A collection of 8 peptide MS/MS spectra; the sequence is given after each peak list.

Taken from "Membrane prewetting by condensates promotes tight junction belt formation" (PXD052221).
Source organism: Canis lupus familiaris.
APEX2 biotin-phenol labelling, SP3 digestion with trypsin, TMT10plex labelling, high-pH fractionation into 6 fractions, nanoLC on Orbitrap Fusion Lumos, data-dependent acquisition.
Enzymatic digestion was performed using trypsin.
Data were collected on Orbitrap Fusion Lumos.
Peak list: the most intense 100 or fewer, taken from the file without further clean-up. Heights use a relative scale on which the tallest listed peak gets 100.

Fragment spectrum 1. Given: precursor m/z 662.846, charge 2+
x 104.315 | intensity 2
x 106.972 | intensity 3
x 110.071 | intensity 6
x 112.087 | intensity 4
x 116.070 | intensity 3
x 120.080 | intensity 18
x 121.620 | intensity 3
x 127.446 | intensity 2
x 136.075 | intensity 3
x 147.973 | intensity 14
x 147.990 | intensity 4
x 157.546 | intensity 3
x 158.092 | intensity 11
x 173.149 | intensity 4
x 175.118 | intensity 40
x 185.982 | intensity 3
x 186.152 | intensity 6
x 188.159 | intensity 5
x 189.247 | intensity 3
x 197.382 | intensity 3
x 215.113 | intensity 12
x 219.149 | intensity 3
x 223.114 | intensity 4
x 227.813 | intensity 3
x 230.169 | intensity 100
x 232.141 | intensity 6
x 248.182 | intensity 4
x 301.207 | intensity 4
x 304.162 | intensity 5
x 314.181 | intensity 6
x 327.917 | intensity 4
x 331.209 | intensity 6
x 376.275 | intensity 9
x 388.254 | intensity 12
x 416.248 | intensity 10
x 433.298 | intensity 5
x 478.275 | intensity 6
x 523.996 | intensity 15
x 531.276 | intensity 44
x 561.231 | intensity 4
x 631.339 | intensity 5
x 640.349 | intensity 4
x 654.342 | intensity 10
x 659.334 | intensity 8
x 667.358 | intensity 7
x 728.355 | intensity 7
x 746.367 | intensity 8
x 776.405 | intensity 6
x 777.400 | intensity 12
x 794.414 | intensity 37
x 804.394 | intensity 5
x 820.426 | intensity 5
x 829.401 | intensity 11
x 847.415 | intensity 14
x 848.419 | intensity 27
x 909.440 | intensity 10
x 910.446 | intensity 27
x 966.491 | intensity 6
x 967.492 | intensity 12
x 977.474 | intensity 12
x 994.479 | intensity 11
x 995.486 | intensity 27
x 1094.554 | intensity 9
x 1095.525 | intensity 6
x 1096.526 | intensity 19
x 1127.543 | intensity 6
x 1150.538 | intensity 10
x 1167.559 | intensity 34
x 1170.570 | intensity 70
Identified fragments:
mz,ion
175.12,y(1) +R
232.14,y(2) +G
331.21,y(3) +V
478.28,y(4) +F
794.41,y(7) +QST
909.44,y(8) +D
416.25,b(1) +(tmt)-W
531.28,b(2) +D
659.33,b(3) +Q
746.37,b(4) +S
847.42,b(5) +T
994.48,b(6) +F
158.09,y(1)-NH3
215.11,y(2)-NH3
314.18,y(3)-NH3
776.41,y(7)-H2O
728.36,b(4)-H2O
829.40,b(5)-H2O
388.25,a(1)
631.34,a(3)
966.49,a(6)
654.34,parent-NH3 2+
112.09,imm(R-NH3)
120.08,imm(F)
230.17,tag ion
Proposed sequence: (tmt)-WDQSTFVGR (99%)
PTMs: a TMT 6/10/11-plex tag on the N-terminus; Elemental formula: C57[13C]4H90N15[15N]O17; Species: Canis lupus; Precursor neutral mass: 1323.677 Da

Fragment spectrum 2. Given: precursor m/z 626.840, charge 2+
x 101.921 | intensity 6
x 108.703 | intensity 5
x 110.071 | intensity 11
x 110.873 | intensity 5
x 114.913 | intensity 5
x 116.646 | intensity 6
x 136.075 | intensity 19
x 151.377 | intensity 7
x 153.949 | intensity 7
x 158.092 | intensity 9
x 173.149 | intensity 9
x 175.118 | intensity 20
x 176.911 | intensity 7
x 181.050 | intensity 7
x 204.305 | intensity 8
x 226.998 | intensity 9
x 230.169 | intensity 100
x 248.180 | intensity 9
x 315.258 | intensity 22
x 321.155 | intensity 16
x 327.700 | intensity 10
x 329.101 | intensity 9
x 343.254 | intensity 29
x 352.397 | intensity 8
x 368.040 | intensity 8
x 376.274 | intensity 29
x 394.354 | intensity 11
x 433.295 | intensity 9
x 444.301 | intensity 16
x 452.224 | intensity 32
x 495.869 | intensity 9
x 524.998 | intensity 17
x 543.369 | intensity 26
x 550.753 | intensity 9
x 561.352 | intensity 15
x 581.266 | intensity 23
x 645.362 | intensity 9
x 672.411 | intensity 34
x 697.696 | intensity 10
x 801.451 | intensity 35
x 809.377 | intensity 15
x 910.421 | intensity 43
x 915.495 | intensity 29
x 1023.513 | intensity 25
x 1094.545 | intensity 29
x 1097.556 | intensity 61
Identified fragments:
mz,ion
175.12,y(1) +R
452.22,y(3) +NY
581.27,y(4) +E
809.38,y(6) +VE
910.42,y(7) +T
343.25,b(1) +(tmt)-L
444.30,b(2) +T
543.37,b(3) +V
672.41,b(4) +E
801.45,b(5) +E
915.50,b(6) +N
158.09,y(1)-NH3
321.16,y(2)-NH3
315.26,a(1)
136.08,imm(Y)
230.17,tag ion
Proposed sequence: (tmt)-LTVEENYR (99%)
PTMs: a TMT 6/10/11-plex tag on the N-terminus; Elemental formula: C52[13C]4H90N13[15N]O18; Species: Canis lupus; Precursor neutral mass: 1251.665 Da

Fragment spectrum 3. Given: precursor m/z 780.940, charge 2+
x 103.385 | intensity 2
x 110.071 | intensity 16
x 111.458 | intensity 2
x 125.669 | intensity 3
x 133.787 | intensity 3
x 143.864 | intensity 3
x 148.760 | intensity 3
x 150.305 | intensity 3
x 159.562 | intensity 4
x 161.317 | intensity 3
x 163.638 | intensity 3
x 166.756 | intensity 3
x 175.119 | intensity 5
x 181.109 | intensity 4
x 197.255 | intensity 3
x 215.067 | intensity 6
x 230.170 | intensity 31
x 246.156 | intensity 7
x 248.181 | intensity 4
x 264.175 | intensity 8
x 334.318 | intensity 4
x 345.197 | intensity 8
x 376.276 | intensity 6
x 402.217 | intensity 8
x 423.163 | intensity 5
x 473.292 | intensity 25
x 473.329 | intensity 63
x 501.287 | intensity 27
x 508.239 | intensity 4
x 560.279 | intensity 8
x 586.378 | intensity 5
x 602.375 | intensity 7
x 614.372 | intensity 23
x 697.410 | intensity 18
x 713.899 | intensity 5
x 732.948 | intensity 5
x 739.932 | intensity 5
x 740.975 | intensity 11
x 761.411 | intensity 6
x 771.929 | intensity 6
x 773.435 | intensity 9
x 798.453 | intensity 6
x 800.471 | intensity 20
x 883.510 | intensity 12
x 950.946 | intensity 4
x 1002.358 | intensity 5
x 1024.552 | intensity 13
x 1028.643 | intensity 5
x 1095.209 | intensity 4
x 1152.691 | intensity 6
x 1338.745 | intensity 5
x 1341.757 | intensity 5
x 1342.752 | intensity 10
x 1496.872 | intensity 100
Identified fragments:
mz,ion
376.28,y(1) +K(tmt)
473.33,y(2) +P
602.38,y(3) +E
800.47,y(5) +PT
345.20,b(1) +(tmt)-D
402.22,b(2) +G
501.29,b(3) +V
614.37,b(4) +L
761.41,b(5) +M(ox)
883.51,y(6)-CH4SO
697.41,b(5)-CH4SO
1024.55,b(8)-CH4SO
473.29,a(3)
586.38,a(4)
771.93,parent-H2O 2+
230.17,tag ion
Proposed sequence: (tmt)-DGVLM(ox)PTEPK(tmt) (99%)
PTMs: a TMT 6/10/11-plex tag on the N-terminus, oxidation on M5 and a TMT 6/10/11-plex tag on K10; Elemental formula: C63[13C]8H119N13[15N]2O21S; Species: Canis lupus; Precursor neutral mass: 1559.865 Da

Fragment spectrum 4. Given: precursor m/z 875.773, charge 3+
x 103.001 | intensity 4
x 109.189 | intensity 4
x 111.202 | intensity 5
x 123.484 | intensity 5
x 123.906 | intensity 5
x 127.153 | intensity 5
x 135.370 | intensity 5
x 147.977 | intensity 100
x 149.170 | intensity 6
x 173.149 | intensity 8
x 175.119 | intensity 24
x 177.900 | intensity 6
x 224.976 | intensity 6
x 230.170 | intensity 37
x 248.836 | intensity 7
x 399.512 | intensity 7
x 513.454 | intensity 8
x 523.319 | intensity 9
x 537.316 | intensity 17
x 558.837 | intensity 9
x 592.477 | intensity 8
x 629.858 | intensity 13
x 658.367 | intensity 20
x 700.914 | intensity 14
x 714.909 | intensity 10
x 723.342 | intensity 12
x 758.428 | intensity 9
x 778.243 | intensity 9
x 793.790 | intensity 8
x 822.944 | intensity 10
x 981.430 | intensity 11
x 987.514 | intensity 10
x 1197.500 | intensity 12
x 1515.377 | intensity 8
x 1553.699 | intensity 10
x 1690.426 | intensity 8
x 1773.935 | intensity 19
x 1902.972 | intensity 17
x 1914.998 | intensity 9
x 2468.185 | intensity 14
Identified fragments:
mz,ion
175.12,y(1) +R
723.34,y(6)
981.43,y(8) +EE
1197.50,y(10) +SE
537.32,b(5) 2+
629.86,b(8) 2+ +AGG
658.37,b(9) 2+ +G
714.91,b(10) 2+ +I
758.43,b(11) 2+ +S
822.94,b(12) 2+ +E
1773.94,b(13) +E
1902.97,b(14) +E
987.51,b(15) 2+ +A
230.17,tag ion
Proposed sequence: (tmt)-VEK(tmt)EEAGGGISEEEAAQYDR (99%)
PTMs: a TMT 6/10/11-plex tag on the N-terminus and a TMT 6/10/11-plex tag on K3; Elemental formula: C105[13C]8H179N27[15N]2O42; Species: Canis lupus; Precursor neutral mass: 2624.297 Da

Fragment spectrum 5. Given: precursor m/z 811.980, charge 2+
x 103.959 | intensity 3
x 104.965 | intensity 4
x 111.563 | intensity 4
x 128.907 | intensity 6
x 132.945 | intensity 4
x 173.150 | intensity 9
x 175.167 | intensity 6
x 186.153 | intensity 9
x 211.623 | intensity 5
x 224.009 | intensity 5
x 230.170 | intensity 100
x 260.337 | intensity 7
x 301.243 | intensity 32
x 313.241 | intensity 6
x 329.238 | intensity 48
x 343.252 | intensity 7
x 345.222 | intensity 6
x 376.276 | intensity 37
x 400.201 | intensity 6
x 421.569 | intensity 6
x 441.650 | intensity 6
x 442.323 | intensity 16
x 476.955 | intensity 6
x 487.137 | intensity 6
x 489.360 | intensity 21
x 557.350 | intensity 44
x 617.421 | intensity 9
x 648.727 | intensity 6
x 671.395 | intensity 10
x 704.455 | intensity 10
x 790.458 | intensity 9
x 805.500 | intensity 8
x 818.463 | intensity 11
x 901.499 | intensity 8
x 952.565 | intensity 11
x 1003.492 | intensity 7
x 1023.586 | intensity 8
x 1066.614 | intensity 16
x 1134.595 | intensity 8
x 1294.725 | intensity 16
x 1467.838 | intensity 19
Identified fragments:
mz,ion
376.28,y(1) +K(tmt)
489.36,y(2) +L
617.42,y(3) +Q
704.46,y(4) +S
805.50,y(5) +T
952.57,y(6) +F
1066.61,y(7) +N
1294.73,y(9) +ID
329.24,b(1) +(tmt)-V
442.32,b(2) +I
557.35,b(3) +D
671.40,b(4) +N
818.46,b(5) +F
1134.60,b(8) +TSQ
901.50,b(6)-H2O
301.24,a(1)
230.17,tag ion
Proposed sequence: (tmt)-VIDNFTSQLK(tmt) (99%)
PTMs: a TMT 6/10/11-plex tag on the N-terminus and a TMT 6/10/11-plex tag on K10; Elemental formula: C68[13C]8H125N15[15N]2O21; Species: Canis lupus; Precursor neutral mass: 1621.945 Da

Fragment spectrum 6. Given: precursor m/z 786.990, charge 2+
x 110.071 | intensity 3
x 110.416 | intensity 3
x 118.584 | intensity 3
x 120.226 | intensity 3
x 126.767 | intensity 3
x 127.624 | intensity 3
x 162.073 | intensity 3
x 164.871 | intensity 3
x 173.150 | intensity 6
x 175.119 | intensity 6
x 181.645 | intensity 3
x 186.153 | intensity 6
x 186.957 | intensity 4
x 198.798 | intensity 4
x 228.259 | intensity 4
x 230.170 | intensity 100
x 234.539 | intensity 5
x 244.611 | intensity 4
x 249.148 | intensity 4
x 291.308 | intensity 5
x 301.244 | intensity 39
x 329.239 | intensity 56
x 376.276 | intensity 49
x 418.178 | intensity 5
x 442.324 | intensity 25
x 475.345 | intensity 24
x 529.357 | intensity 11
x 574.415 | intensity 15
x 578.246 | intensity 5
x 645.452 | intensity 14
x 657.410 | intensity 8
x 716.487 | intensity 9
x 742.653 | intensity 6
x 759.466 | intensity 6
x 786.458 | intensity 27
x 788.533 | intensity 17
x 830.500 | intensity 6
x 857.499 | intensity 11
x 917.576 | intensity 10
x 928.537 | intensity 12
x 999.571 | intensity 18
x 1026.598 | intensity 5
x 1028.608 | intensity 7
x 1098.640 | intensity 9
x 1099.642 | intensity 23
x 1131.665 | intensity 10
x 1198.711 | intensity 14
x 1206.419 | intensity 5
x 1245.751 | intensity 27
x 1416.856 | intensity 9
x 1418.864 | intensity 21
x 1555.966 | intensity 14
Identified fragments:
mz,ion
376.28,y(1) +K(tmt)
475.35,y(2) +V
574.42,y(3) +V
645.45,y(4) +A
716.49,y(5) +A
1131.67,y(9)
329.24,b(1) +(tmt)-V
442.32,b(2) +L
529.36,b(3) +S
657.41,b(4) +Q
857.50,b(6) +EA
928.54,b(7) +A
999.57,b(8) +A
1098.64,b(9) +V
301.24,a(1)
230.17,tag ion
Proposed sequence: (tmt)-VLSQEAAAVVK(tmt) (99%)
PTMs: a TMT 6/10/11-plex tag on the N-terminus and a TMT 6/10/11-plex tag on K11; Elemental formula: C65[13C]8H127N15[15N]2O20; Species: Canis lupus; Precursor neutral mass: 1571.965 Da

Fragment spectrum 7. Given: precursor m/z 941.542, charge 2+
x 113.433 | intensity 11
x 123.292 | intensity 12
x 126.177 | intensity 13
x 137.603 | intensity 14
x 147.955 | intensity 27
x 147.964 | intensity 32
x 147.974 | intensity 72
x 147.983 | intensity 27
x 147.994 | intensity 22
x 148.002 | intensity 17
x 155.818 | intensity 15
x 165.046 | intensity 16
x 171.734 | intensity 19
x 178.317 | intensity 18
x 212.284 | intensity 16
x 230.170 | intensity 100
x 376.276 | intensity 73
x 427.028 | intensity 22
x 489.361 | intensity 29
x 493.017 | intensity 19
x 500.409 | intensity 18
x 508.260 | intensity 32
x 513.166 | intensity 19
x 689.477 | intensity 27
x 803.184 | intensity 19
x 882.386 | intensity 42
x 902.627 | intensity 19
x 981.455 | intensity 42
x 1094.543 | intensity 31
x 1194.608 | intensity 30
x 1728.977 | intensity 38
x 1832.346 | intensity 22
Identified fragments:
mz,ion
376.28,y(1) +K(tmt)
489.36,y(2) +L
689.48,y(4) +SL
508.26,b(2) +(tmt)-YD
882.39,b(5) +ENM
981.46,b(6) +V
1094.54,b(7) +L
230.17,tag ion
Proposed sequence: (tmt)-YDENMVLVSLLK(tmt) (99%)
PTMs: a TMT 6/10/11-plex tag on the N-terminus and a TMT 6/10/11-plex tag on K12; Elemental formula: C80[13C]8H146N16[15N]2O24S; Species: Canis lupus; Precursor neutral mass: 1881.069 Da

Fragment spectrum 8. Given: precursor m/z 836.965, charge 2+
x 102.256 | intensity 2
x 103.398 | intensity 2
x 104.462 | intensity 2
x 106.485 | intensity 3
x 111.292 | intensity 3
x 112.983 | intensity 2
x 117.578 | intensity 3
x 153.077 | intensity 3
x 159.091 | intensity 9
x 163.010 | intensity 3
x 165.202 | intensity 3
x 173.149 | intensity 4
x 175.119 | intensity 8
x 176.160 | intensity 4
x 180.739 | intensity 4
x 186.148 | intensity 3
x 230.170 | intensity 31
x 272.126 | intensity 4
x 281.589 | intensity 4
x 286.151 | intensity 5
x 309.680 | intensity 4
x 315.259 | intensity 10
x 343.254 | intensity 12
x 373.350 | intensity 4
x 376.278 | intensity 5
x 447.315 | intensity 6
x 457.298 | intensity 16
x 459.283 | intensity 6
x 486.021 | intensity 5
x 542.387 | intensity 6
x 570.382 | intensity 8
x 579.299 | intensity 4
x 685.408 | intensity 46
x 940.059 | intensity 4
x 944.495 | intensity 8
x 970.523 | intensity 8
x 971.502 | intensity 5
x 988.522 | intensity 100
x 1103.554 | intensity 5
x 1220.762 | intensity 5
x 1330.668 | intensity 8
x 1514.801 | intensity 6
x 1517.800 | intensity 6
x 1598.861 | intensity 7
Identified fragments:
mz,ion
175.12,y(1) +R
988.52,y(8)
1103.55,y(9) +D
1330.67,y(11) +NI
343.25,b(1) +(tmt)-L
457.30,b(2) +N
570.38,b(3) +I
685.41,b(4) +D
286.15,y(2)-NH3
971.50,y(8)-NH3
315.26,a(1)
542.39,a(3)
159.09,imm(W)
230.17,tag ion
Proposed sequence: (tmt)-LNIDPSTITWQR (99%)
PTMs: a TMT 6/10/11-plex tag on the N-terminus; Elemental formula: C72[13C]4H122N19[15N]O22; Species: Canis lupus; Precursor neutral mass: 1671.915 Da